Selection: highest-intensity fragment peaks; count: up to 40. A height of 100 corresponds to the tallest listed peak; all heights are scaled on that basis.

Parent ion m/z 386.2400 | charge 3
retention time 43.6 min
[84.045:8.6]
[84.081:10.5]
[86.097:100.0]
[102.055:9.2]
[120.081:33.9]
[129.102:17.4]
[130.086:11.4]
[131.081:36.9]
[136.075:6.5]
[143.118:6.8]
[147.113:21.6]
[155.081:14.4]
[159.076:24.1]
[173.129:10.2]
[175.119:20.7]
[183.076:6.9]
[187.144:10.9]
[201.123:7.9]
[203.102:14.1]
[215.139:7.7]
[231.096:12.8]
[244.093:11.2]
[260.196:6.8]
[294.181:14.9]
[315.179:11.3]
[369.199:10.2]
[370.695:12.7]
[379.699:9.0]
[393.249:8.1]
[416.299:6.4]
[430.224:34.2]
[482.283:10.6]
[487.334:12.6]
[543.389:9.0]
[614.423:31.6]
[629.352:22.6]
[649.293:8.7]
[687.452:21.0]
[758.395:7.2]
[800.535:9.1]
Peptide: INELSLAIKR 0.99
Mods: none
Molecular formula: C51H93N15O15
Mass error: +0.5 ppm
Intensity explained: 30%
Backbone bonds with an ion: 5 of 9
Source protein: G domain-containing protein (107980959, A0A7M7J2Y3)
Species: Nasonia vitripennis
Observed mass: 1155.698 Da
Interpreted peaks: imm E-H2O at 84.045, imm K-NH3 at 84.081, imm L/I at 86.097, imm E at 102.055, y1+ at 175.119, y3+ at 416.299, y4+ at 487.334, y6+ at 687.452, y7+ at 800.535

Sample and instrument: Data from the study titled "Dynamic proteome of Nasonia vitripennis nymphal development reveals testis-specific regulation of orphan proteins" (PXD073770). In terms of species, the sample is from Nasonia vitripennis. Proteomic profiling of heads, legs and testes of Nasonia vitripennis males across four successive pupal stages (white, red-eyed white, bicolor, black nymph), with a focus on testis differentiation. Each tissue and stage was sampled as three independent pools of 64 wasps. The protease here was trypsin. Instrument of acquisition: Q Exactive HF.